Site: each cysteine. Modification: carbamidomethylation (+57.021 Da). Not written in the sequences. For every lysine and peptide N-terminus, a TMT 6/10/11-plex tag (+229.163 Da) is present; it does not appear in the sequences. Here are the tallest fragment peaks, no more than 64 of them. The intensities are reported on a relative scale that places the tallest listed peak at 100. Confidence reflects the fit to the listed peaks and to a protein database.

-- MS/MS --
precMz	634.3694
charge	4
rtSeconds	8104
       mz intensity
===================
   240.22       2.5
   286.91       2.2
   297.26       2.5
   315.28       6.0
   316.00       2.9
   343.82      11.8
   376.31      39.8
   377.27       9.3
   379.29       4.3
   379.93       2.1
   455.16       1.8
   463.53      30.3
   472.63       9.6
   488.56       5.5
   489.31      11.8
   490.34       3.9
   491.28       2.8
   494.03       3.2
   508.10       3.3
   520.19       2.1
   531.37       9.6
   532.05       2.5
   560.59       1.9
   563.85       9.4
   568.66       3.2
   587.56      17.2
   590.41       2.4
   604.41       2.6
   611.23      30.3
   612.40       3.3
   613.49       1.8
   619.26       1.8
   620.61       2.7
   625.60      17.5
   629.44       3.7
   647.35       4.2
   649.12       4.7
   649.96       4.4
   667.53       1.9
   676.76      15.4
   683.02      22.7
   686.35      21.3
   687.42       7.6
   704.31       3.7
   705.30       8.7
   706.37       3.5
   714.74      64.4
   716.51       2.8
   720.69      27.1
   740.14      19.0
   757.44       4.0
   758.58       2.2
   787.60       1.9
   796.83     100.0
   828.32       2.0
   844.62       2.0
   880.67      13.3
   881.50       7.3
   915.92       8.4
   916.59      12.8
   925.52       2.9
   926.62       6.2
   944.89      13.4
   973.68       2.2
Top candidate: LDMLAAVAAHQQLPAAGGTLK
Match confidence: 0.99
Molecular formula: C107[13C]8H194N28[15N]2O31S | Monoisotopic mass: 2533.4456 Da | Explained intensity: 43% | Backbone bonds with an ion: 8 of 20 | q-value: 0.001 | Protein's organism: Paratrimastix pyriformis | Stretches of unproven order: L1-V7, A8-Q12, L13-A15
Annotation:
796.83: y14++ or b13++
376.31: y1
686.35: y5-H2O
740.14: b12++
944.89: b17++
880.67: b15++
489.31: y2
531.37: y14+++
472.63: y8++ or b7++
377.27: y1 iso1
915.92: b16++
315.28: a1
647.35: y4
757.44: y6-H2O
490.34: y2 iso1
629.44: y4-H2O
704.31: y5
590.41: y3
758.58: y6-H2O iso1

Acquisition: Species sampled: Paratrimastix pyriformis. Conditions of this sample: material: cells; tmt channels: differential centrifugation subcellular fractions (LOPIT). For digestion, trypsin was used. The instrument in this experiment was Orbitrap Fusion; ions were fragmented by CID. Fragment masses are of low resolution, good to about 0.5 m/z.